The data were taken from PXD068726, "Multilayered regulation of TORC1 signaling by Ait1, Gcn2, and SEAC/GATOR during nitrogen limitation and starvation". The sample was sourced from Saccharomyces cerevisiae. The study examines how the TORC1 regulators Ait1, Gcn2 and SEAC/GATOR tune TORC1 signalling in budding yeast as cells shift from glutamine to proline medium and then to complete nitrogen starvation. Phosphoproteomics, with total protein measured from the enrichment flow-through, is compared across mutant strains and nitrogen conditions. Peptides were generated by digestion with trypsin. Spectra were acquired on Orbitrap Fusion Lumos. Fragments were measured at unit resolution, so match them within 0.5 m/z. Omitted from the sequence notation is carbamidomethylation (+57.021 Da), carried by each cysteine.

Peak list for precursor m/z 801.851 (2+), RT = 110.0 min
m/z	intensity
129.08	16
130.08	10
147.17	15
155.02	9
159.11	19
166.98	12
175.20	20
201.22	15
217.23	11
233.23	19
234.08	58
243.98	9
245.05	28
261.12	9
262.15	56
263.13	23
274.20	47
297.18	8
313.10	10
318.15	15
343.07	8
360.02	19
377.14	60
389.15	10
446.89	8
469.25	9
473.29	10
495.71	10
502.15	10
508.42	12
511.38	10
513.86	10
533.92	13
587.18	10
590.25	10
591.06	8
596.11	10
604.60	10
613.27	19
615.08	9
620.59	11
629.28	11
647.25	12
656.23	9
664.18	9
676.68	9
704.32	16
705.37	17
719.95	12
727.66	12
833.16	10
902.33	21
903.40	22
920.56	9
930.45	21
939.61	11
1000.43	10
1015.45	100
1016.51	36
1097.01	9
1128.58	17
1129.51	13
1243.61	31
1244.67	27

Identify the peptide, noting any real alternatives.
* NFDIIS[Phospho]ENSNDVR 0.99

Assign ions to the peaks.
175.20 y1
274.20 y2
389.15 y3
590.25 y5
704.32 y6
1000.43 y8
262.15 b2
377.14 b3
902.33 y8-H3PO4
1015.45 y9-H3PO4
508.42 y9-H3PO4 2+
1128.58 y10-H3PO4
1243.61 y11-H3PO4
245.05 b2-NH3
473.29 b4-NH3
234.08 a2
1016.51 y9-H3PO4 iso1
1129.51 y10-H3PO4 iso1
1244.67 y11-H3PO4 iso1

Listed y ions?
y1, y2, y3, y5, y6 and y8.

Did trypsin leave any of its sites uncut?
No.

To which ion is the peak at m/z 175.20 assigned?
Identity of m/z 175.20: y1 - the last residue (R), charge 1+.